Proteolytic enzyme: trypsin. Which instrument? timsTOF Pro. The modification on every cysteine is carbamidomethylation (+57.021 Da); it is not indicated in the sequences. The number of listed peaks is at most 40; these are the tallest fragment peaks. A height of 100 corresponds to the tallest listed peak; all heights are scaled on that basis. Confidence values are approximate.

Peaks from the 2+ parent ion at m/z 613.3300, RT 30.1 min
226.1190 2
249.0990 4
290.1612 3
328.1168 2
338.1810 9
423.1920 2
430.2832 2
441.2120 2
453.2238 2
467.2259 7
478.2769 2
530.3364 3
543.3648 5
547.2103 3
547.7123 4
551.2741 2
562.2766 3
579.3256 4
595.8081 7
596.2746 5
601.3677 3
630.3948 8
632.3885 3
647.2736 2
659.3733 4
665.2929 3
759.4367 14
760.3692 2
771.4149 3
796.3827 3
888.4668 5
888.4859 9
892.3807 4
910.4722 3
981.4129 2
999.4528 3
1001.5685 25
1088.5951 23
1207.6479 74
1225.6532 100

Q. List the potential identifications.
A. HSLEESLIAAR
Probability: 99%
Alternatives: none found

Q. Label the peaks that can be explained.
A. 430.2832 y4+; 543.3648 y5+; 630.3948 y6+; 759.4367 y7+; 888.4859 y8+; 1001.5685 y9+; 1088.5951 y10+; 338.1810 b3+; 467.2259 b4+; 596.2746 b5+; 796.3827 b7+; 665.2929 b6-H2O+; 1225.6532 parent+

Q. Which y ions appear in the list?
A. y4, y5, y6, y7, y8, y9 and y10.

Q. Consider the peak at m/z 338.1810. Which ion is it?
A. That's b3+ at m/z 338.1810, in other words the first 3 residues (HSL), charge 1+.

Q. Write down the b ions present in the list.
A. b3, b4, b5 and b7.

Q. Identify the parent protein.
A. histidine kinase (CCNA_00623, A0A0H3C466), residues 351 to 361.